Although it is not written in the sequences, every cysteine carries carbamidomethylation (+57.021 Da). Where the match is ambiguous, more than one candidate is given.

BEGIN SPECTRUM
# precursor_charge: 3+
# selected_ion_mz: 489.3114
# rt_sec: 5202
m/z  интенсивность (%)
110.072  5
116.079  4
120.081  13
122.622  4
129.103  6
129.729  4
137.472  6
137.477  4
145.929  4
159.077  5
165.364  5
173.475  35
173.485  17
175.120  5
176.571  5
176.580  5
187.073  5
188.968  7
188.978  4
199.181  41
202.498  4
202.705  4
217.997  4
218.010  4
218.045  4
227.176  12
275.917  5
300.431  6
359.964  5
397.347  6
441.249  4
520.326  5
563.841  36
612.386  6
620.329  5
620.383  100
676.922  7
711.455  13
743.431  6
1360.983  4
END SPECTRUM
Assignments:
y1 175.120
a2 199.181
b2 227.176
y10^2+ 520.326
y11^2+ 563.841
y12^2+ 620.383
y13^2+ 676.922
y7 711.455
Peptide: LILSTARPGIVIGR
Match confidence: 90%
Precursor mass error: -1.1 ppm
Share of listed intensity explained: 51%
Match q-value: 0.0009
Protein match: Small ribosomal subunit protein uS3 (rpsC, Q72CH4)
Location: 65-78
Precursor neutral mass: 1464.912 Da
Residues whose order the peaks leave open: T5-R7, P8-G13

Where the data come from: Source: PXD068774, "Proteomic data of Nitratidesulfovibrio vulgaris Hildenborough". Source species: Nitratidesulfovibrio vulgaris str. Hildenborough. The sample: strain: Hildenborough DSM 644; material: whole cell pellet; treatment: no sulfamethoxazole; dose: 0 µM; medium: hydrogen, acetate, sulfate; time: day 31, late stationary phase; extract: tryptic digest of crude extract. Protein cleavage by trypsin. Acquisition: HCD on Orbitrap Fusion.